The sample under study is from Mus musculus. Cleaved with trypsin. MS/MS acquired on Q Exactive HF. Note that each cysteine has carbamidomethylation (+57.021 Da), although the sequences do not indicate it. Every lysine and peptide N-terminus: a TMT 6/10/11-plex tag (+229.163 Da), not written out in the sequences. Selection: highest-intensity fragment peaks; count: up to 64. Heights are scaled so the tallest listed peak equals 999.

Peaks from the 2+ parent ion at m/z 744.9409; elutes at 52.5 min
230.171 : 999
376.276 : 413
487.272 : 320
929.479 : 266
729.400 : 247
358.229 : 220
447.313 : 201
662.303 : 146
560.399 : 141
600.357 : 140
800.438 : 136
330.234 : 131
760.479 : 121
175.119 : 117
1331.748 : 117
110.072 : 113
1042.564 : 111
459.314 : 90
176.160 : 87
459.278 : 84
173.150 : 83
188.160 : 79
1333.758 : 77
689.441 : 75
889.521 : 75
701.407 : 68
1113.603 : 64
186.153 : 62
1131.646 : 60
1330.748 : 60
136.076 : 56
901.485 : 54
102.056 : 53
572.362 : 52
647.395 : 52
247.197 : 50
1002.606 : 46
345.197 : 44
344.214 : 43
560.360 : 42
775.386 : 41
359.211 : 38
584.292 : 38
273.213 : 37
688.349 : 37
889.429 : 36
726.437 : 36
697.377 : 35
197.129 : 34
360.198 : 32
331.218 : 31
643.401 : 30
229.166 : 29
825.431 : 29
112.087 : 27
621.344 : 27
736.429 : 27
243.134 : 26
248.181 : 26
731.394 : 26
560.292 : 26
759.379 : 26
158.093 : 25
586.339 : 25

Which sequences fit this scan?
  QELEAELAK - confident, 99%

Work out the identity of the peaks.
376.276 y1, 447.313 y2, 560.399 y3, 689.441 y4, 760.479 y5, 889.521 y6, 1002.606 y7, 1131.646 y8, 358.229 b1, 487.272 b2, 600.357 b3, 729.400 b4, 800.438 b5, 929.479 b6, 1042.564 b7, 1113.603 b8, 330.234 a1, 459.278 a2, 572.362 a3, 701.407 a4, 901.485 a6, 736.429 parent-NH3++, 243.134 internal EL, 102.056 imm E, 230.171 tag ion
Likely also present: M[Oxidation]EGDLNEMEIQLSHANR (3+, m/z 744.69): 175.119 y1, 360.198 y3, 584.292 y5, 697.377 y6, 825.431 y7